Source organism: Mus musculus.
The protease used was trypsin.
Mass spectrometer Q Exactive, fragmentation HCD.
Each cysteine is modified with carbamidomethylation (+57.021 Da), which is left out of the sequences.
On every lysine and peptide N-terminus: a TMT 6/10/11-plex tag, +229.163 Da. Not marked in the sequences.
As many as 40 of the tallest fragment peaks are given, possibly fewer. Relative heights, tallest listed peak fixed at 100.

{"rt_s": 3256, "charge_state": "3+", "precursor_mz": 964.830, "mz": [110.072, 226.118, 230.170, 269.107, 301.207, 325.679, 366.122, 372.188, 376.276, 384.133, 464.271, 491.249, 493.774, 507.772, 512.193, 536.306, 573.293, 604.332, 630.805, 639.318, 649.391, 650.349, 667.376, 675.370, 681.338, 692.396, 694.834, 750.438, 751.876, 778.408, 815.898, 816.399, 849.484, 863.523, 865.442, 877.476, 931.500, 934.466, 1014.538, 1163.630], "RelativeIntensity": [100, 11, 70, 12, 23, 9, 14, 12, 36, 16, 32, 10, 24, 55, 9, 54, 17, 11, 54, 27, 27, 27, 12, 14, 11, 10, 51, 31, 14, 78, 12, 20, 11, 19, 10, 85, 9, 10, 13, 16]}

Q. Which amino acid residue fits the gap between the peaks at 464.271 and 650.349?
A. Subtraction gives 186.078, which matches the residue mass of tryptophan (W) (186.079).

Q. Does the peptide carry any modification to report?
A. None to report.

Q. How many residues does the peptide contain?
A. Its length is 20 residues.

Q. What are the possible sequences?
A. AYWQVHMDQLEVGNELTLCK
Est. probability: 99%

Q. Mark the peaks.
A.
imm. H: 110.072
b(5): 877.476
b(4): 778.408
cleaved tag: 230.170
b(6)++: 507.772
b(8)++: 630.805
y(2): 536.306
b(9)++: 694.834
y(1): 376.276
b(2): 464.271
y(4): 750.438
y(3): 649.391
b(3): 650.349
b(1): 301.207
b(11)++ iso1: 816.399
y(5): 863.523
b(7)++: 573.293
int. HMD: 384.133
y(8): 1163.630
b(6): 1014.538
int. HM: 269.107
b(11)++: 815.898
a(5): 849.484
int. HMDQ: 512.193

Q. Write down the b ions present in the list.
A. b1, b2, b3, b4, b5, b6, b7, b8, b9 and b11.